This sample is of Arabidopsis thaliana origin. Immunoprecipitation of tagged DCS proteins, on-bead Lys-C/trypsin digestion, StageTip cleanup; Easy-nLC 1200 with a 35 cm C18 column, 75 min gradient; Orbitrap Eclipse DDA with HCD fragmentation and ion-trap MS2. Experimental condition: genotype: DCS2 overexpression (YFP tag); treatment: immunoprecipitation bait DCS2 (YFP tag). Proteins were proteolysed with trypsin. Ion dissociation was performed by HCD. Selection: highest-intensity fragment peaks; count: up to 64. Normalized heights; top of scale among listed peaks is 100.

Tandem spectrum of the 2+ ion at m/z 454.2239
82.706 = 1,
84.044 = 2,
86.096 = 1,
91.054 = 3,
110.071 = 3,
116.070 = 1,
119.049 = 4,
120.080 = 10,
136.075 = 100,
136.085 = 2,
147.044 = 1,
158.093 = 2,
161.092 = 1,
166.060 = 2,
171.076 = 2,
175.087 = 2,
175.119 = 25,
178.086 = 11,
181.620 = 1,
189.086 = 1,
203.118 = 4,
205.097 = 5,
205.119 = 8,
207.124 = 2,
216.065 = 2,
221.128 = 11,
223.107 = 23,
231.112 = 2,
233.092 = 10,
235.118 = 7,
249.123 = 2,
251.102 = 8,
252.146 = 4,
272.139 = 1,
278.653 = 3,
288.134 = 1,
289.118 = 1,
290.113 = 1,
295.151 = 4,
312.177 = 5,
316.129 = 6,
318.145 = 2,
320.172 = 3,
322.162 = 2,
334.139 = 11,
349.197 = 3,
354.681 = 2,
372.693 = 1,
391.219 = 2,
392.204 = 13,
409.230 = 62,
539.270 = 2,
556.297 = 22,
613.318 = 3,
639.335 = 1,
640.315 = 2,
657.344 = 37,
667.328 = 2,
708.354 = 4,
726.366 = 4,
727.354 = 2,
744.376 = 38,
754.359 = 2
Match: YSTFPHR, probability 99%
Modified residues: none
Molecular formula: C42H58N12O11
Monoisotopic mass: 906.4348 Da
Explained intensity: 84%
Measured neutral mass: 906.433 Da
Residues whose order the peaks leave open: none
Peaks accounted for:
110.071 Imm-H
120.080 Imm-F
136.075 Imm-Y
158.093 y(1)-NH3
161.092 ST-CO internal
171.076 ST-H2O internal
175.119 y(1)
189.086 ST internal
207.124 PH-CO internal
221.128 TF-CO internal
223.107 a(2)
231.112 TF-H2O internal
233.092 b(2)-H2O
235.118 PH internal
249.123 TF internal
251.102 b(2)
278.653 y(4)^2
295.151 y(2)-NH3
312.177 y(2)
320.172 y(5)-H2O^2
334.139 b(3)-H2O
372.693 y(6)^2
391.219 y(3)-H2O
392.204 y(3)-NH3
409.230 y(3)
539.270 y(4)-NH3
556.297 y(4)
639.335 y(5)-H2O
640.315 y(5)-NH3
657.344 y(5)
726.366 y(6)-H2O
727.354 y(6)-NH3
744.376 y(6)